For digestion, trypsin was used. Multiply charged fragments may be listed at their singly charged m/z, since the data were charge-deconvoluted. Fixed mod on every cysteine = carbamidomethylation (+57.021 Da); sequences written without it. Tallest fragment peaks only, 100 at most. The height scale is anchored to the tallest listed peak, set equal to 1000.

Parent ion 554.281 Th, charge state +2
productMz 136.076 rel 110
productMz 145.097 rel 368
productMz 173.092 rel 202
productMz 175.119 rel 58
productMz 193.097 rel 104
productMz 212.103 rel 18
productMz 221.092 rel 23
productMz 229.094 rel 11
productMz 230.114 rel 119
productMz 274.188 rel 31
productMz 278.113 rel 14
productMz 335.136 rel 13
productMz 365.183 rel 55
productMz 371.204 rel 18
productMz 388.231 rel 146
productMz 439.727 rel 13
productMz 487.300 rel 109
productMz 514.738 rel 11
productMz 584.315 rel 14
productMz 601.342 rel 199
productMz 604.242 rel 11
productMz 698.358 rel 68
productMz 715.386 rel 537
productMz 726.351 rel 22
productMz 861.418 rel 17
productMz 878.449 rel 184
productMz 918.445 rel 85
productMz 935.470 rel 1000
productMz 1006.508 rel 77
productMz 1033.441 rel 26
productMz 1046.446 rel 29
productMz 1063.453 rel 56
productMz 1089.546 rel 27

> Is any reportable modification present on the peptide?
No, nothing to report.

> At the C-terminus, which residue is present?
Arginine [R].

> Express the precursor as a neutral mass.
Multiplying (m/z − 1.00728) by 2 gives a neutral mass of 1106.547 Da.

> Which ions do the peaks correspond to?
y1 = 175.119 | y2 = 274.188 | y3 = 388.231 | y4 = 487.300 | y5 = 601.342 | y6 = 715.386 | y7 = 878.449 | y7(2+) = 439.727 | y8 = 935.470 | y9 = 1006.508 | b2 = 173.092 | b3 = 230.114 | y3-17 = 371.204 | y5-17 = 584.315 | y6-17 = 698.358 | y7-17 = 861.418 | y8-17 = 918.445 | b3-18 = 212.103 | b6-17 = 604.242 | a2 = 145.097 | internal GY-28 = 193.097 | internal GY = 221.092 | internal NN = 229.094 | internal YN = 278.113 | internal GYN = 335.136 | immonium Y = 136.076

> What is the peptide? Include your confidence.
  TAGYNNVNVR (very high)

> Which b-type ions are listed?
b2 and b3.